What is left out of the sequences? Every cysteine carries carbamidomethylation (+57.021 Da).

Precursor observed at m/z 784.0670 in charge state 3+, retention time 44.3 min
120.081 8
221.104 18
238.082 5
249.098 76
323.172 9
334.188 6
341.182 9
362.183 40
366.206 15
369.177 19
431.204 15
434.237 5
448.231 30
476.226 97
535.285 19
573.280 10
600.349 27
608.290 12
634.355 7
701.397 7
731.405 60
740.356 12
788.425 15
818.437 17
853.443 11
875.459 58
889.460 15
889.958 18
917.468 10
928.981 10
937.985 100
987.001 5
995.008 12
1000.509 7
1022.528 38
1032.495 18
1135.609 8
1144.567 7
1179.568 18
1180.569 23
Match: [-17.0265]-QHLNPPGGKTSDIFGSPVTATSR [confident]
Calculated monoisotopic mass: 2349.1713 Da
Intensity explained: 77%
Bond coverage: 12 of 22
Protein match: Jupiter microtubule associated homolog 2 (JPT2, Q9H910)
Residues: 82-104
Protein's organism: Homo sapiens
Order taken from the database: Q1-H2, P6-D12, A20-R23
Annotated peaks: 120.08 imm(F), 221.10 a2, 249.10 b2, 334.19 a3, 341.18 internal GSPV, 362.18 b3, 366.21 y7++, 434.24 y4, 448.23 a4, 476.23 b4, 535.29 y5, 573.28 b5, 608.29 b12++, 634.36 y6, 731.41 y7, 818.44 y8, 875.46 y9, 889.46 y18++, 889.96 y18++ 13C, 928.98 y19-H2O++, 937.99 y19++, 995.01 y20++, 1022.53 y10, 1135.61 y11

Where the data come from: Taxonomy: Homo sapiens. The digest was prepared with trypsin. These are HCD spectra.